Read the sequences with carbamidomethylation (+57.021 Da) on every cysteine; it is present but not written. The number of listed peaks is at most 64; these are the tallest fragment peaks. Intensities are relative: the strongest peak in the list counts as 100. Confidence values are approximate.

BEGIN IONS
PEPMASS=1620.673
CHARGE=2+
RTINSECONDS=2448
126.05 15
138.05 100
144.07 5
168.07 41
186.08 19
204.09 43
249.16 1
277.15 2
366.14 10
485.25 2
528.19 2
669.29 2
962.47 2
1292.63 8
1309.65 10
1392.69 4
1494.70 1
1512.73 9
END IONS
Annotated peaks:
- y4, 485.25
- b2 +YL, 277.15
- b8, 962.47
- y6-NH3, 669.29
- a2, 249.16
- HexNAc fragment oxonium, 138.05
- HexNAc fragment oxonium, 144.07
- HexNAc-2H2O oxonium, 168.07
- HexNAc-H2O oxonium, 186.08
- HexNAc oxonium, 204.09
- HexHexNAc oxonium, 366.14
- Hex2HexNAc oxonium, 528.19
- Y0, 1309.65
- Y1, 1512.73
Proposed peptide: YLYLASNHSNK carrying about 1931 Da of N-glycan of unsettled composition
Confidence: fairly confident, 90%
Competing matches: none

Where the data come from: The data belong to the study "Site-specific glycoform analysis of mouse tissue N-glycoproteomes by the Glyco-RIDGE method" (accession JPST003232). Organism: Mus musculus. The study maps site-specific N-glycoforms across six mouse tissues (kidney, liver, pancreas, spleen, stomach, testis) to compare glycan heterogeneity between tissues. It uses an MS1-based glycopeptide detection method (Glyco-RIDGE). Glycopeptides were desialylated and some were fractionated on reversed-phase (ODS) before LC-MS. Tissue proteins digested, glycopeptides enriched and desialylated (sialidase), optionally fractionated on ODS; analysed on monolithic column nanoLC with LTQ Orbitrap Velos, data-dependent HCD. Proteolytic enzyme: trypsin. Tandem mass spectra were obtained on LTQ Orbitrap Velos.